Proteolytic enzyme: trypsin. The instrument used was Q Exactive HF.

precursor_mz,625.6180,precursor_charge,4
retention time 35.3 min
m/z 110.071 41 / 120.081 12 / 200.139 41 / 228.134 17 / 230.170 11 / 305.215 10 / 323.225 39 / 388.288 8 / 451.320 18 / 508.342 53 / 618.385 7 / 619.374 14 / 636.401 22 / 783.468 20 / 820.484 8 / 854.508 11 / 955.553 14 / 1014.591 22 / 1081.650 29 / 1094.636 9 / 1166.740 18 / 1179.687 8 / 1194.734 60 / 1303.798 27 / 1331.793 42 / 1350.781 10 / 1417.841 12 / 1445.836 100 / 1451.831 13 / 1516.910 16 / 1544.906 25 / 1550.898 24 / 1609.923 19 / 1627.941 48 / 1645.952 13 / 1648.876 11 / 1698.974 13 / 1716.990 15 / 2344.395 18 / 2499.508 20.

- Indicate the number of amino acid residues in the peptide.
  The peptide has 14 residues.

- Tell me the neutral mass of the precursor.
  From (m/z − 1.00728) × 4 we get 2498.443 Da.

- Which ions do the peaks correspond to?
  y1 +K(tmtpro) (451.320) | y2 +G (508.342) | y3 +Q (636.401) | y4 +F (783.468) | y5 +A (854.508) | y6 +T (955.553) | b4 (1081.650) | b5 +L (1194.734) | b6 +H (1331.793) | b7 +N (1445.836) | b8 +V (1544.906) | b9 +T (1645.952) | b10 +A (1716.990) | y3-NH3 (619.374) | b9-H2O (1627.941) | b10-H2O (1698.974) | a5 (1166.740) | a6 (1303.798) | a7 (1417.841) | a8 (1516.910) | immonium H (110.071) | immonium F (120.081) | cleaved tag (305.215)

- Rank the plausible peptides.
  * (tmtpro)-K(tmtpro)SEQLHNVTAFQGK(tmtpro): 99%

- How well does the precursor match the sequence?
  We calculate m/z 625.6179, so the error is +0.1 ppm.

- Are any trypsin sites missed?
  No cut occurred after K1, so the count is 1.